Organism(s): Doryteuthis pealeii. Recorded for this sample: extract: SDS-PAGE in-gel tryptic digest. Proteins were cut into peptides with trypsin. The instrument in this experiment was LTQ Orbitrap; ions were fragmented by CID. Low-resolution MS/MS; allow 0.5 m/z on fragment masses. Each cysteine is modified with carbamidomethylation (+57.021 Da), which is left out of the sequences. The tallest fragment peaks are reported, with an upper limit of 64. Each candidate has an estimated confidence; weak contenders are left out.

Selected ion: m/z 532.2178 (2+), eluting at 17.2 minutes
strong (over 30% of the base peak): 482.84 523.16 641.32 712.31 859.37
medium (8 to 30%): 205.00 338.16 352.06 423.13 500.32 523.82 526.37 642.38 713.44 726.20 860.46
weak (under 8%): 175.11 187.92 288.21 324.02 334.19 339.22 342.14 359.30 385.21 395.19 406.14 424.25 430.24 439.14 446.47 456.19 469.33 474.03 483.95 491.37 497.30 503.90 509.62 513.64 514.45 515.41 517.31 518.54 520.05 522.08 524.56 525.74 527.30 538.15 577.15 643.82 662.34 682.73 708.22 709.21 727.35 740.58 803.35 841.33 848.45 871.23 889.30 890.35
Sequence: GM[Oxidation]FADGMYR (99%)
Mods: oxidation on M2 | Share of listed intensity explained: 74% | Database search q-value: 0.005 | From protein: Reflectin-like protein B1 (D3UA45) | Location: 125-133 | Measured neutral mass: 1062.421 Da
Fragment assignments: 175.11 y1; 205.00 b2; 334.19 b3-H2O; 338.16 y2; 352.06 b3; 395.19 a4; 423.13 b4; 424.25 b4 isotope; 469.33 y3; 503.90 y8^2+; 523.16 parent-H2O^2+; 526.37 y4; 527.30 y4 isotope; 538.15 b5; 577.15 b6-H2O; 641.32 y5; 642.38 y5 isotope; 708.22 b7-H2O; 709.21 b7-H2O isotope; 712.31 y6; 713.44 y6 isotope; 726.20 b7; 727.35 b7 isotope; 841.33 y7-H2O; 859.37 y7; 860.46 y7 isotope; 871.23 b8-H2O; 889.30 b8; 890.35 b8 isotope